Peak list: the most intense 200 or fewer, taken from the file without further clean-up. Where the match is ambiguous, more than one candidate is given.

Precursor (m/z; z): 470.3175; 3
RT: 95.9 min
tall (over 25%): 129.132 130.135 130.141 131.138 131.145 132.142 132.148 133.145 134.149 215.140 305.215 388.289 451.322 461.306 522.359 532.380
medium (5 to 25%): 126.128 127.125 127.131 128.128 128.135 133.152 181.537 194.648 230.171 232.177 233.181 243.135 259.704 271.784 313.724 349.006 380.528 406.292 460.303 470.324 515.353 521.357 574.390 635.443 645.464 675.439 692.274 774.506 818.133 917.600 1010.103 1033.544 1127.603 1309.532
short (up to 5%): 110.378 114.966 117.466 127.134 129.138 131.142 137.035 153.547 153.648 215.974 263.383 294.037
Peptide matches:
- VK(tmtpro)LELAK(tmtpro) 0.99
Elemental formula: C53[13C]14H119N11[15N]4O16
Bonds covered: 5 of 6
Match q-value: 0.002
Protein: Mitochondrial proton/calcium exchanger protein (Letm1, Q9Z2I0)
Measured neutral mass: 1407.931 Da
Order taken from the database: V1-K2
Marked peaks: 126.128 (reporter), 127.125 (reporter), 127.131 (reporter), 127.134 (reporter), 128.128 (reporter), 128.135 (reporter), 129.132 (reporter), 129.138 (reporter), 130.135 (reporter), 130.141 (reporter), 131.138 (reporter), 131.142 (reporter), 131.145 (reporter), 132.142 (reporter), 132.148 (reporter), 133.145 (reporter), 133.152 (reporter), 134.149 (reporter), 305.215 (cleaved tag), 451.322 (y1), 515.353 (b2-NH3), 522.359 (y2), 532.380 (b2), 635.443 (y3), 645.464 (b3), 675.439 (internal-K(tmtpro)LE), 774.506 (b4)

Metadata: Species sampled: Mus musculus. Sample details: strain: Ts65Dn x B6C3F1 offspring; material: cerebral cortex synaptic fraction; extract: Triton-insoluble synaptic fraction. Enzyme used for proteolysis: trypsin. The peptides were measured on Orbitrap Fusion.